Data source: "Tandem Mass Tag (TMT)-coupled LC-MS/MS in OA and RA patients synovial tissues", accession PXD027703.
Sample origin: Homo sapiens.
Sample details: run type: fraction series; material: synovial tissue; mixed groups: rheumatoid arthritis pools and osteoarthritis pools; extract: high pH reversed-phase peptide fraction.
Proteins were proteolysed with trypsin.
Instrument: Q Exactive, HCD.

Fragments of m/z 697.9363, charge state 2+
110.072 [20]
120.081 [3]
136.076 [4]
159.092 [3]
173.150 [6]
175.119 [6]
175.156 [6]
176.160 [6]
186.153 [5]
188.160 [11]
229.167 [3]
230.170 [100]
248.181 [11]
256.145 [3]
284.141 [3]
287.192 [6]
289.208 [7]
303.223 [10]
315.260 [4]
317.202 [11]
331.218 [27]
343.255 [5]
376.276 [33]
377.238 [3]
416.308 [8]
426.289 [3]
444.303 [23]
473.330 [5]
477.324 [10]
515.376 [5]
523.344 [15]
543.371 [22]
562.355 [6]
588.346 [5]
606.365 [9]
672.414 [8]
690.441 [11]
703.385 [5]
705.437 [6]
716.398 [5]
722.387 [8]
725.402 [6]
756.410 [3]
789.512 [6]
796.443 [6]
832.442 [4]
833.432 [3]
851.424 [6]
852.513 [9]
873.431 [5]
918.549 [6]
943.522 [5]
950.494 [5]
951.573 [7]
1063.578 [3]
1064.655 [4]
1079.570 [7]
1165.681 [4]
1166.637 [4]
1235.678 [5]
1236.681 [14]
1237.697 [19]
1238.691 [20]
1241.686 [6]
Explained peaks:
* 376.276 = y1
* 477.324 = y2
* 606.365 = y3
* 705.437 = y4
* 951.573 = y6
* 1064.655 = y7
* 331.218 = b1
* 444.303 = b2
* 543.371 = b3
* 690.441 = b4
* 789.512 = b5
* 918.549 = b6
* 426.289 = b2-H2O
* 303.223 = a1
* 416.308 = a2
* 515.376 = a3
* 120.081 = Imm-F
* 230.170 = intact tag
Leading candidate: [TMT6plex]-TIVFVETK[TMT6plex]
Confidence: possible, 50%
Also possible: [TMT6plex]-TLVFVETK[TMT6plex] - possible, 50%
Neutral mass: 1393.858 Da